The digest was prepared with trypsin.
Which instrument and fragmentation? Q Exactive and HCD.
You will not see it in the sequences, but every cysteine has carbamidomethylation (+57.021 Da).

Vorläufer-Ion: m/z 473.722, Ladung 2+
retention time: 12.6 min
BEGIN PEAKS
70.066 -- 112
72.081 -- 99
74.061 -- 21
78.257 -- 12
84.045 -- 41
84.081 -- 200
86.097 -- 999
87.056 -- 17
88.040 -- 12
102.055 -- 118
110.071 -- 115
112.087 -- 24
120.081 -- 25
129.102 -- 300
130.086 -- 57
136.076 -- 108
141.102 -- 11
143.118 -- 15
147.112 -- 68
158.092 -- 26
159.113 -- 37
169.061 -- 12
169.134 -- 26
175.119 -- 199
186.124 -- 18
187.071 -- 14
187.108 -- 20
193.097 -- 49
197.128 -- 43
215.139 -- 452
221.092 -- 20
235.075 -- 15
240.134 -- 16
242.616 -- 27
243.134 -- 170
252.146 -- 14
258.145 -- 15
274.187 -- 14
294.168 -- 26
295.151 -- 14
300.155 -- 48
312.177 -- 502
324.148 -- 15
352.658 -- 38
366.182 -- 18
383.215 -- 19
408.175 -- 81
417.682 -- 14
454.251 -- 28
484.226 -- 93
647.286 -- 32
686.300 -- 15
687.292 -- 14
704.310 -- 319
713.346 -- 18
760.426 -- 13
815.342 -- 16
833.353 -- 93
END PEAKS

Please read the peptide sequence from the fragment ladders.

The neutral mass calculated from the precursor m/z 473.722 and charge 2+ is 945.429 Da.

The y series goes from the C-terminus, and its starting value is water plus a proton (19.018):
y1 175.119: +156.101 = R
y2 312.177: +137.058 = H
y4 484.226: +172.049 = possibly D + G (order not shown)
y5 647.286: +163.060 = Y
y6 704.310: +57.024 = G
y7 833.353: +129.043 = E
The gap from the last y ion to the whole peptide (MH+) is 113.08, which corresponds to L/I

Series: b; read from: N-terminus; start: a proton (1.007):
b2 243.134: +242.127 = possibly E + L/I, or K + N (order not shown)
b3 300.155: +57.021 = G

Partial sequence: LEGY[gap 172.049]HR. Read L as L or I.

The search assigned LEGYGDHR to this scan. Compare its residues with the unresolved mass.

The gap of 172.049 is GD, calculated 172.048.
Whole peptide: calculated 945.430 Da, measured 945.429.

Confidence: confident
Peak annotations:
175.119 → y1
312.177 → y2
484.226 → y4
242.616 → y4^2+
647.286 → y5
324.148 → y5^2+
704.310 → y6
352.658 → y6^2+
833.353 → y7
243.134 → b2
300.155 → b3
158.092 → y1-17
294.168 → y2-18
295.151 → y2-17
686.300 → y6-18
815.342 → y7-18
408.175 → y7-18^2+
215.139 → a2
169.061 → int(EG-18)
187.071 → int(EG)
193.097 → int(GY-28)
221.092 → int(GY)
84.045 → imm. E-18
86.097 → imm. L/I
88.040 → imm. D
102.055 → imm. E
110.071 → imm. H
112.087 → imm. R-17
136.076 → imm. Y